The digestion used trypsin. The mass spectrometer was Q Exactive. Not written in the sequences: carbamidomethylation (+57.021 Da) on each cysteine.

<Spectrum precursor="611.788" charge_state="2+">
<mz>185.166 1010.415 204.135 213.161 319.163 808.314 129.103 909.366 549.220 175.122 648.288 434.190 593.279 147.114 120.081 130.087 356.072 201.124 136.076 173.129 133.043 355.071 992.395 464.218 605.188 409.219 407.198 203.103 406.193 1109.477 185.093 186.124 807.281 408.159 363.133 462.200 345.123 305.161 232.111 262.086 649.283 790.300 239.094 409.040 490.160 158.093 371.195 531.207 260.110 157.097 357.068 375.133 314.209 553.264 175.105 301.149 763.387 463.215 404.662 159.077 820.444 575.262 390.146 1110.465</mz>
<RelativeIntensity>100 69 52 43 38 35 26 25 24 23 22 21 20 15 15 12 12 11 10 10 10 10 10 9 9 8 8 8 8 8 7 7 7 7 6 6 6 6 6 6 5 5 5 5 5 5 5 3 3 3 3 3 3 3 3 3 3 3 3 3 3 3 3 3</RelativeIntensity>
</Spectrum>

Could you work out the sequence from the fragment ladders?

With m/z 611.788 and charge 2+, the precursor has a neutral mass of 1221.561 Da.

y ions read from the C-terminal end; the starting point is water plus a proton (19.018):
y1 147.114: +128.096 = K
y2 204.135: +57.021 = G
y3 319.163: +115.028 = a gap consistent with D
y4 434.190: +115.027 = D
y5 549.220: +115.030 = D
y6 648.288: +99.068 = V
y7 808.314: +160.026 = C(+57.02)
y8 909.366: +101.052 = T
y9 1010.415: +101.049 = T
y10 1109.477: +99.062 = V
What remains between the final y ion and the whole peptide (MH+)? 113.09 = L/I

From the N-terminus, the b series, with one proton (1.007) as its origin:
b2 213.161: +212.154 = perhaps L/I + V (order unknown)
b3 314.209: +101.048 = T

Together the steps give LVTTCVDD<115.028>GK, with each open stretch written as its mass. I and L are not distinguished.

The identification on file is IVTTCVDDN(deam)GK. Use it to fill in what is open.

115.028 = N(deam) (calculated 115.027)
Total: 1221.555 Da calculated, 1221.561 Da from the precursor.

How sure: 99%
Matched peaks: a2 (185.166); y9 (1010.415); y2 (204.135); b2 (213.161); y3 (319.163); y7 (808.314); y1-H2O (129.103); y8 (909.366); y5 (549.220); y6 (648.288); y4 (434.190); y1 (147.114); y1-NH3 (130.087); internal-VT (201.124); internal-VT-CO (173.129); immonium C(cam) (133.043); y9-H2O (992.395); internal-TT (203.103); y10 (1109.477); internal-TT-H2O (185.093); y2-H2O (186.124); internal-TTC (363.133); internal-TTC-H2O (345.123); internal-CV-CO (232.111); internal-TC (262.086); y7-H2O (790.300); internal-CVDD (490.160); y5-H2O (531.207); internal-CV (260.110); internal-CVD (375.133); b3 (314.209); y7++ (404.662)